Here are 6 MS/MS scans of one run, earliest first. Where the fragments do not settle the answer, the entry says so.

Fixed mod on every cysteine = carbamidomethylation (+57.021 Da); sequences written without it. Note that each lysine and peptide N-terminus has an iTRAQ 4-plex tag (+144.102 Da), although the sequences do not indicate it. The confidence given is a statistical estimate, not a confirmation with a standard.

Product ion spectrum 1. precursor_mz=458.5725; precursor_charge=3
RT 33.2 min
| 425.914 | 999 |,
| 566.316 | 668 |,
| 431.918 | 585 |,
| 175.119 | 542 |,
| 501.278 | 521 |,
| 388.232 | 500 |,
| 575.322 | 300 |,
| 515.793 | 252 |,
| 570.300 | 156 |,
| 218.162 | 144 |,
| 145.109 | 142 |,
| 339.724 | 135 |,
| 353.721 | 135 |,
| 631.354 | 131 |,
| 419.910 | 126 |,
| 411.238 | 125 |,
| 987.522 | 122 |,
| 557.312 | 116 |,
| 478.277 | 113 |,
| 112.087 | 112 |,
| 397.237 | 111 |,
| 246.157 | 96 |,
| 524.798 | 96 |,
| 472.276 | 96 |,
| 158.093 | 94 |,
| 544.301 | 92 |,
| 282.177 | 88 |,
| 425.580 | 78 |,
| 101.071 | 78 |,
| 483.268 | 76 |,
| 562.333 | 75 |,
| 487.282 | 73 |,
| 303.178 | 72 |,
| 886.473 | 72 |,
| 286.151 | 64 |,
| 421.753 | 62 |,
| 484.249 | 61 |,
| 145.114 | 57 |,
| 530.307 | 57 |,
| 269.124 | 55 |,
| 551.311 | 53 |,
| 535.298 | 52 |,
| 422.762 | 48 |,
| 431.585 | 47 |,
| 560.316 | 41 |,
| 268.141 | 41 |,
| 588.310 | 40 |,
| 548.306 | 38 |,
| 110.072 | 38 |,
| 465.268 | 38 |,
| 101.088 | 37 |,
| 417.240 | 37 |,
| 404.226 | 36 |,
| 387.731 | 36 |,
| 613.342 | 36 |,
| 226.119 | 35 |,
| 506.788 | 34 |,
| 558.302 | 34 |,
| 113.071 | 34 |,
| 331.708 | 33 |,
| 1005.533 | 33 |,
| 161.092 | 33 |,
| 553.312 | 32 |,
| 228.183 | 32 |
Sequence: TSTKS[Phospho]PTQR
ID confidence: confident, 99%
Formula: C48[13C]6H97N16[15N]2O21P | Theoretical neutral mass: 1372.6955 Da | Share of listed intensity explained: 52%
What each peak is:
101.071,Imm-Q
112.087,Imm-R-NH3
145.109,cleaved tag
158.093,y1-NH3
175.119,y1
218.162,a1
246.157,b1
286.151,y2-NH3
303.178,y2
353.721,b4^2
388.232,b5-H3PO4^2
404.226,y3
421.753,y6-H3PO4^2
425.914,precursor-H3PO4^3
472.276,y7-H3PO4^2
483.268,y4-H2O
484.249,y4-NH3
487.282,b7-H3PO4^2
501.278,y4
515.793,y8-H3PO4^2
551.311,b8-H3PO4^2
570.300,y5-H3PO4

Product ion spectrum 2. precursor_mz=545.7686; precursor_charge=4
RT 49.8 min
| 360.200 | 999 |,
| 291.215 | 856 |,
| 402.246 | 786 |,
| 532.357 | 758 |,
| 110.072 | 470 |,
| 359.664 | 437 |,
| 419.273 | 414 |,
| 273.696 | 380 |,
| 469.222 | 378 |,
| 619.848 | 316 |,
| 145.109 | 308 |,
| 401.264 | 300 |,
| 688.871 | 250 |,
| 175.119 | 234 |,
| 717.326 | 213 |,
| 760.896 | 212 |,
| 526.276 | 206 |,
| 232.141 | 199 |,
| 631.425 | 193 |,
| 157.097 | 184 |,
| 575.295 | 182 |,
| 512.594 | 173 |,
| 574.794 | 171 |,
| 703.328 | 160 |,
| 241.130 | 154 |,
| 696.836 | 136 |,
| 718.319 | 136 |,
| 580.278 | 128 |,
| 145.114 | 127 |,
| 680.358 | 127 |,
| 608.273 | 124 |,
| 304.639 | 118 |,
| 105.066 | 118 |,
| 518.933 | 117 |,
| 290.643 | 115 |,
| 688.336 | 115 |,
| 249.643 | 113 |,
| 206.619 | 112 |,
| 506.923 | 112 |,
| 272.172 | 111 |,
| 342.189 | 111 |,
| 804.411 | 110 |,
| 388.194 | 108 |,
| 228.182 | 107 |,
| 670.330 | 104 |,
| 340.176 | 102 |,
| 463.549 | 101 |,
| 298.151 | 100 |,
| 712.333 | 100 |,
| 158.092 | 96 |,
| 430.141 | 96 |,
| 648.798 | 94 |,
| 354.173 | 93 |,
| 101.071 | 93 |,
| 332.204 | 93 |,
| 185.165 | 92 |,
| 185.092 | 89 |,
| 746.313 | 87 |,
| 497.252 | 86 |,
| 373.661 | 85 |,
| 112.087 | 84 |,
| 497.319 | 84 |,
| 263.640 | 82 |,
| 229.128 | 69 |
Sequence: SQPSSGSS[Phospho]PCRGHVLQK
ID confidence: leaning, 75%
Alternatives: SQPS[Phospho]SGSSPCRGHVLQK - doubtful, 15%; SQPSSGS[Phospho]SPCRGHVLQK - doubtful, 10%
These differ only in where the modification sits.
What each peak is (top candidate):
101.071,Imm-Q
110.072,Imm-H
112.087,Imm-R-NH3
145.109,cleaved tag
157.097,internal-PS-CO
185.092,internal-PS
232.141,b1
291.215,y1
332.204,a2
342.189,b2-H2O
360.200,b2
401.264,y2-H2O
402.246,y2-NH3
419.273,y2
526.276,b4-H2O
532.357,y3
608.273,internal-PCRGH
619.848,y9^2
631.425,y4
670.330,b6-H2O
688.336,b6

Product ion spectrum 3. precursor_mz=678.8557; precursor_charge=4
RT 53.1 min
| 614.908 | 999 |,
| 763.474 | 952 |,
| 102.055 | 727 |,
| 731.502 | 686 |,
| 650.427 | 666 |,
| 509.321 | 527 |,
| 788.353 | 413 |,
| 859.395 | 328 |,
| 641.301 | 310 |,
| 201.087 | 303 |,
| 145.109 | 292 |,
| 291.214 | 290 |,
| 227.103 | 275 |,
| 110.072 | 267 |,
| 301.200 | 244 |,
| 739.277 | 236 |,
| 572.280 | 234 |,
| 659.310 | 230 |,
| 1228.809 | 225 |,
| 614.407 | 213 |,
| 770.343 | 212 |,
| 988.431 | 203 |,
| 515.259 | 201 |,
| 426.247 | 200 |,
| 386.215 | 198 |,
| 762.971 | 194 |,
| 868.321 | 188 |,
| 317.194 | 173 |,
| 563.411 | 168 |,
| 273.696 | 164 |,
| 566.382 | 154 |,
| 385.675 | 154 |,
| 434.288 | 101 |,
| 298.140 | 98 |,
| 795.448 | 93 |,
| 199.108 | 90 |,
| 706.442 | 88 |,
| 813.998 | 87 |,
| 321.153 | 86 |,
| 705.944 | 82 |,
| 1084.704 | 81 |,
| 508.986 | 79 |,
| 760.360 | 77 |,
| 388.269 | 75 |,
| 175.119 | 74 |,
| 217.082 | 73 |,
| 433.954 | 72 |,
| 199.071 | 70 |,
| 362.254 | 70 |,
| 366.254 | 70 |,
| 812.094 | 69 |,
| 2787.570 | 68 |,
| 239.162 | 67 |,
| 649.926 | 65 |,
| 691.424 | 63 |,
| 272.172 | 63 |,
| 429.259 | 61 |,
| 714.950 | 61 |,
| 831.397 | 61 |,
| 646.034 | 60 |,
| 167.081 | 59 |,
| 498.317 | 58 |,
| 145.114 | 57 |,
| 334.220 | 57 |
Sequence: TAS[Phospho]EGSEAETPEAPKQPAKK
ID confidence: fairly confident, 95%
Formula: C102[13C]12H191N28[15N]4O41P | Theoretical neutral mass: 2711.3866 Da | Share of listed intensity explained: 76% | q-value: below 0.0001
What each peak is:
102.055,Imm-E
145.109,cleaved tag
199.071,internal-SE-H2O
199.108,internal-TP
201.087,internal-EA
217.082,internal-SE
227.103,internal-PE
273.696,y2-NH3^2
291.214,y1
298.140,internal-PEA
317.194,b2
366.254,y4^2
386.215,b3-H3PO4
433.954,y8^3
434.288,y8^3 isotope
498.317,internal-PKQ
509.321,y10^3
515.259,b4-H3PO4
563.411,y2
566.382,y6^2
572.280,b5-H3PO4
614.908,y7^2
650.427,y8^2
659.310,b6-H3PO4
705.944,y9-H2O^2
706.442,y9-H2O^2 isotope
714.950,y9^2
731.502,y4
739.277,b6-H2O
763.474,y10^2
788.353,b7-H3PO4
795.448,internal-PEAPKQ
813.998,y11^2
859.395,b8-H3PO4
868.321,b7-H2O
988.431,b9-H3PO4
1228.809,y7

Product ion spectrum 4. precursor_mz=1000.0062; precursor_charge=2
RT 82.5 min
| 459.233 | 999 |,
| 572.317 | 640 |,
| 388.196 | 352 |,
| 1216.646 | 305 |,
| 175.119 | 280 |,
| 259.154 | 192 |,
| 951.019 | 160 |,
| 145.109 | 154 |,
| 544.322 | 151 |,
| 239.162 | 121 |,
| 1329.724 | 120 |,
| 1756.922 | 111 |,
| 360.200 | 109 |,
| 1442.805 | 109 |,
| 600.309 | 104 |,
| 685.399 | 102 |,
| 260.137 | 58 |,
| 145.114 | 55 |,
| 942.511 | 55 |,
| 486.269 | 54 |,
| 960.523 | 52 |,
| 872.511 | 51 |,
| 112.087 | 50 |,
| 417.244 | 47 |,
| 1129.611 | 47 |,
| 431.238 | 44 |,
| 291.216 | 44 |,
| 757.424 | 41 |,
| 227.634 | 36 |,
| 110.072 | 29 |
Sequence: NEALISQEKNS[Phospho]LER
ID confidence: confident, 99%
Formula: C75[13C]6H140N23[15N]2O31P | Theoretical neutral mass: 1998.0027 Da | Share of listed intensity explained: 88%
What each peak is:
112.087,Imm-R-NH3
145.109,cleaved tag
175.119,y1
259.154,b1
360.200,a2
388.196,b2
417.244,y3
431.238,a3
459.233,b3
486.269,y4-H3PO4
544.322,a4
572.317,b4
600.309,y5-H3PO4
685.399,b5
757.424,y12-H3PO4^2
872.511,y6-H3PO4
951.019,precursor-H3PO4^2
1129.611,y8-H3PO4
1216.646,y9-H3PO4
1329.724,y10-H3PO4
1442.805,y11-H3PO4

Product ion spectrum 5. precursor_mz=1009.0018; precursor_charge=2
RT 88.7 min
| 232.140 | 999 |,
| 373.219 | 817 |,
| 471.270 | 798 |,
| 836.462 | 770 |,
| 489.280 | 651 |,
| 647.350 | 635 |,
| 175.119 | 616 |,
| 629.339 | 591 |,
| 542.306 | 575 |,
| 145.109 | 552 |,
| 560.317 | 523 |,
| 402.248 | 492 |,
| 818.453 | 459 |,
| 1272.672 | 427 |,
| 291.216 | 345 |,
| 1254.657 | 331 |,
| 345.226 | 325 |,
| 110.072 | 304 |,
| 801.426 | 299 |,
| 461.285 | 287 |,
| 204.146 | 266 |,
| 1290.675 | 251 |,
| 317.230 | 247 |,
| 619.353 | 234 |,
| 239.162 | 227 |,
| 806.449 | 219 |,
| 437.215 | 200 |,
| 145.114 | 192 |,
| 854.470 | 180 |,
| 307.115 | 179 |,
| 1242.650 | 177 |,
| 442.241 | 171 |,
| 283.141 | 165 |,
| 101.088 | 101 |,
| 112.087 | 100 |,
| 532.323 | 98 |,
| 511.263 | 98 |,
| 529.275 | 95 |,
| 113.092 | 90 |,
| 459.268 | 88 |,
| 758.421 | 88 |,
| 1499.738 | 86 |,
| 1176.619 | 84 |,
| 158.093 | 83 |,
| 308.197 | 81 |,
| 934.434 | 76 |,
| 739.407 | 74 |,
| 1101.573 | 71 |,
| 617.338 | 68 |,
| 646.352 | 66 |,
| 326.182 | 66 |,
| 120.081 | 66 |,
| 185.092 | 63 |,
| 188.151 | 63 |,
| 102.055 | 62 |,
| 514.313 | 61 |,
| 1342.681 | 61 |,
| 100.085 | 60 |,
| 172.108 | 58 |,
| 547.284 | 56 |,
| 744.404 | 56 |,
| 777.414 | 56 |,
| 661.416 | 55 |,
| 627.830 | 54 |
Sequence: SIGSASPGPGQPPLSS[Phospho]PTR
ID confidence: fairly confident, 90%
Alternatives: SIGSASPGPGQPPLS[Phospho]SPTR - doubtful, 10%
These differ only in where the modification sits.
Formula: C80[13C]3H138N24[15N]O31P | Theoretical neutral mass: 2015.9799 Da | Share of listed intensity explained: 72%
What each peak is (top candidate):
112.087,Imm-R-NH3
145.109,cleaved tag
158.093,y1-NH3
175.119,y1
185.092,internal-SP
204.146,a1
232.140,b1
283.141,internal-PGQ
308.197,internal-PPL
317.230,a2
345.226,b2
373.219,y3
402.248,b3
437.215,internal-PGPGQ
442.241,y4-H3PO4
461.285,a4
471.270,b4-H2O
489.280,b4
529.275,y5-H3PO4
532.323,a5
542.306,b5-H2O
560.317,b5
619.353,a6
629.339,b6-H2O
647.350,b6
739.407,y7-H3PO4
744.404,b7
801.426,b8
836.462,y8-H3PO4
934.434,y8
1272.672,y13-H3PO4

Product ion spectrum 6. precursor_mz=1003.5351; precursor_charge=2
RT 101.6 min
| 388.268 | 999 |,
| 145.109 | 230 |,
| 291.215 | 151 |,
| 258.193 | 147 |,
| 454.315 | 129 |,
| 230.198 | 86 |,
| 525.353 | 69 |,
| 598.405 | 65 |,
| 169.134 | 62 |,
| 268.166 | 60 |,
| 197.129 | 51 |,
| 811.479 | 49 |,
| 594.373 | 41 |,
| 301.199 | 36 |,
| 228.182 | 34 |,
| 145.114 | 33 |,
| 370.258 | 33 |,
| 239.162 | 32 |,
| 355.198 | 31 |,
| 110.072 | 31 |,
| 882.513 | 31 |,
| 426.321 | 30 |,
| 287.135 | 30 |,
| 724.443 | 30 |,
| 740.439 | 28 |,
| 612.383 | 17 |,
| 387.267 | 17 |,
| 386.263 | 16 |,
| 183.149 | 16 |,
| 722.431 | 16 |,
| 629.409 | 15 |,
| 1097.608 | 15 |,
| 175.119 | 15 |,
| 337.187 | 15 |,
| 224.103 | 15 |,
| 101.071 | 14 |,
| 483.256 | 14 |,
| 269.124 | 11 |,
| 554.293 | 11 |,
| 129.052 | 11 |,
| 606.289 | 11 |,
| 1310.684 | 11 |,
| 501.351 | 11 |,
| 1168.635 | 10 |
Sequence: LPVASQASQGTGS[Phospho]PIPK
ID confidence: fairly confident, 90%
Alternatives: LPVASQASQGT[Phospho]GSPIPK - doubtful, 5%
These differ only in where the modification sits.
Formula: C79[13C]6H145N22[15N]2O29P | Theoretical neutral mass: 2005.0489 Da | Share of listed intensity explained: 89%
What each peak is (top candidate):
101.071,Imm-Q
145.109,cleaved tag
169.134,internal-PV-CO
197.129,internal-PV
230.198,a1
258.193,b1
268.166,internal-PVA
269.124,internal-ASQ-H2O
287.135,internal-ASQ
291.215,y1
355.198,internal-PVAS
370.258,y2-H2O
388.268,y2
426.321,a3
454.315,b3
483.256,internal-PVASQ
501.351,y3
525.353,b4
554.293,internal-PVASQA
594.373,b5-H2O
598.405,y4
612.383,b5
722.431,b6-H2O
724.443,y6-H3PO4
740.439,b6
811.479,b7
882.513,y8-H3PO4
1097.608,y10-H3PO4
1168.635,y11-H3PO4
1310.684,b13-H3PO4

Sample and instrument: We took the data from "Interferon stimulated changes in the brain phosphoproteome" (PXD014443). This one is from Mus musculus. Conditions of this sample: material: primary astrocytes; extract: singly phosphorylated peptides; fraction: 2. The protease here was trypsin. Run on Q Exactive.